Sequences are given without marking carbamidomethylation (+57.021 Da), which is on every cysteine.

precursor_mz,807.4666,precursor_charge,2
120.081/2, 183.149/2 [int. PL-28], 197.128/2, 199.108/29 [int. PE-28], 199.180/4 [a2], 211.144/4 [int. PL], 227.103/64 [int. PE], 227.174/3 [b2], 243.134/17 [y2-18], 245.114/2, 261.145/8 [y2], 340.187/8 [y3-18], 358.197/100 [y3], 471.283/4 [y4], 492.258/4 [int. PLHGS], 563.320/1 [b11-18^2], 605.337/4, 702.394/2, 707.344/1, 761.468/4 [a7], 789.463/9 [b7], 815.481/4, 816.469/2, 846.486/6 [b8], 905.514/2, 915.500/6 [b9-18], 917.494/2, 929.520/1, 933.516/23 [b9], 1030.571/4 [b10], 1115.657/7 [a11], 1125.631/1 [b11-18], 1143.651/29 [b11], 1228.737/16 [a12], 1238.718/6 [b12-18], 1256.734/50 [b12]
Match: LLTNPLHGSPLLPEL
Probability correct: 99%
Modifications: none | Theoretical neutral mass: 1612.9188 Da | Error: -0.1 ppm | Intensity explained: 94% | Bond coverage: 8 of 14 | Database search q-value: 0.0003 | Precursor neutral mass: 1612.919 Da

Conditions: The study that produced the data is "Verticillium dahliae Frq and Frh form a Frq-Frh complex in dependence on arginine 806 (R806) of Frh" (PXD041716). The sample material stems from Verticillium dahliae JR2. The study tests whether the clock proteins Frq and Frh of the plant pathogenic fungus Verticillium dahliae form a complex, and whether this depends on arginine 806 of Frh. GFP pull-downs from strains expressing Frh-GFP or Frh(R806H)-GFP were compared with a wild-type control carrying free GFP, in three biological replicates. Recorded for this sample: strain: JR2; material: mycelium; medium: simulated xylem medium; time: 2 days; extract: GFP pull-down eluate. Cleaved with trypsin. The data come from Q Exactive HF. Processing: isotope clusters collapsed and converted to charge 1; other peaks left as measured.